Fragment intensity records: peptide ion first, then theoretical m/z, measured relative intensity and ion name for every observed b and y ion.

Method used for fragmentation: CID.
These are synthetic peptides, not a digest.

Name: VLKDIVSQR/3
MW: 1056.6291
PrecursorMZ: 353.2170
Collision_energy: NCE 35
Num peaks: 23
152.092 2 y2^2
171.131 1 b3^2
175.119 15 y1
195.608 91 y3^2
213.160 71 b2
245.143 67 y4^2
285.186 25 b5^2
303.178 56 y2
334.721 408 b6^2
341.255 29 b3
359.198 3 y6^2
378.237 21 b7^2
390.210 999 y3
423.246 487 y7^2
442.266 10 b8^2
456.282 33 b4
479.788 316 y8^2
489.278 43 y4
569.366 213 b5
602.362 3 y5
668.434 37 b6
717.389 8 y6
755.466 1 b7

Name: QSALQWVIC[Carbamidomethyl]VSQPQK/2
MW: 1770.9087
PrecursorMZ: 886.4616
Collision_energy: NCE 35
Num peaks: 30
275.171 12 y2
287.135 34 b3
372.224 615 y3
400.219 86 b4
480.253 1 y8^2
500.283 265 y4
528.278 98 b5
587.315 567 y5
622.826 17 y10^2
686.383 272 y6
714.357 111 b6
743.398 50 y12^2
778.916 73 y13^2
813.425 260 b7
822.432 39 y14^2
846.414 999 y7
926.509 212 b8
959.498 945 y8
1058.566 606 y9
1086.540 112 b9
1185.609 335 b10
1244.646 690 y10
1272.641 332 b11
1372.704 258 y11
1400.699 372 b12
1485.788 65 y12
1497.752 31 b13
1556.825 36 y13
1625.810 64 b14
1643.857 12 y14

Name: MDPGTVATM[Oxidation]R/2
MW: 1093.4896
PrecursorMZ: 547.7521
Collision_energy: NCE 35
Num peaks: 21
175.119 4 y1
247.075 42 b2
297.157 3 y5^2
322.154 5 y2
344.127 9 b3
376.192 12 y7^2
401.149 19 b4
423.202 37 y3
424.718 999 y8^2
482.232 34 y9^2
494.239 87 y4
502.197 30 b5
593.308 34 y5
601.265 48 b6
672.302 30 b7
694.355 16 y6
751.377 11 y7
773.350 4 b8
848.429 74 y8
920.385 7 b9
963.456 9 y9

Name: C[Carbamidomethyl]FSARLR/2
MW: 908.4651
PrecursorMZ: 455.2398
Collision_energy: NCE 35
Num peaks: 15
175.119 803 y1
258.174 123 y4^2
288.203 467 y2
301.690 222 y5^2
308.106 510 b2
368.184 71 b6^2
375.224 320 y6^2
395.138 303 b3
444.304 124 y3
466.175 32 b4
515.341 144 y4
602.373 619 y5
622.277 666 b5
735.361 999 b6
749.442 59 y6

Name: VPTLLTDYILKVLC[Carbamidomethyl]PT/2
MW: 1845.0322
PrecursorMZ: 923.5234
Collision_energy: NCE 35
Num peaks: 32
298.176 33 b3
377.149 428 y3
411.260 78 b4
472.286 22 y8^2
490.233 83 y4
524.344 74 b5
589.301 108 y5
611.331 151 y10^2
625.392 126 b6
629.376 61 b11^2
678.911 147 b12^2
717.396 405 y6
718.397 266 y12^2
735.453 175 b13^2
740.419 341 b7
815.468 228 b14^2
825.463 112 y14^2
830.480 327 y7
863.994 299 b15^2
903.482 224 b8
943.565 100 y8
1016.566 291 b9
1106.628 160 y9
1129.650 418 b10
1221.655 156 y10
1257.745 157 b11
1322.702 165 y11
1356.814 276 b12
1435.786 58 y12
1469.898 999 b13
1629.928 628 b14
1649.918 23 y14

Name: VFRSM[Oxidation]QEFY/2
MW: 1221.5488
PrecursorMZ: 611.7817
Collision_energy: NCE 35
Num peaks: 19
182.081 29 y1
245.642 2 b4^2
247.144 26 b2
319.160 1 b5^2
329.150 214 y2
403.245 105 b3
447.711 178 b7^2
458.192 29 y3
521.245 999 b8^2
562.247 15 y8^2
586.251 26 y4
637.313 81 b5
733.286 6 y5
765.371 103 b6
820.318 53 y6
894.414 461 b7
976.419 63 y7
1041.482 217 b8
1123.488 8 y8

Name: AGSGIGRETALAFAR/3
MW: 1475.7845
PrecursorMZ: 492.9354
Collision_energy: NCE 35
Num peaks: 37
175.119 26 y1
197.116 30 y3^2
216.098 22 b3
232.634 33 y4^2
246.156 68 y2
273.119 18 b4
289.176 172 y5^2
300.167 9 b7^2
324.695 37 y6^2
375.219 33 y7^2
386.203 113 b5
393.224 657 y3
415.212 119 b9^2
439.740 39 y8^2
443.225 33 b6
450.730 589 b10^2
464.262 999 y4
517.791 36 y9^2
542.791 361 b12^2
546.301 859 y10^2
577.346 457 y5
599.326 20 b7
602.844 111 y11^2
616.325 65 b13^2
631.354 175 y12^2
648.383 141 y6
651.844 339 b14^2
674.870 196 y13^2
703.381 91 y14^2
728.369 19 b8
749.430 17 y7
829.416 39 b9
878.473 5 y8
900.453 125 b10
1013.537 7 b11
1084.575 2 b12
1091.596 1 y10

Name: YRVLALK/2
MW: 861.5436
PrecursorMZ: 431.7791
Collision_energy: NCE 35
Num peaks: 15
147.113 160 y1
260.197 81 y2
266.666 4 b4^2
302.184 10 b5^2
320.172 36 b2
331.234 53 y3
350.247 8 y6^2
358.726 7 b6^2
419.240 11 b3
444.318 13 y4
532.324 101 b4
543.386 59 y5
603.361 409 b5
699.488 17 y6
716.445 999 b6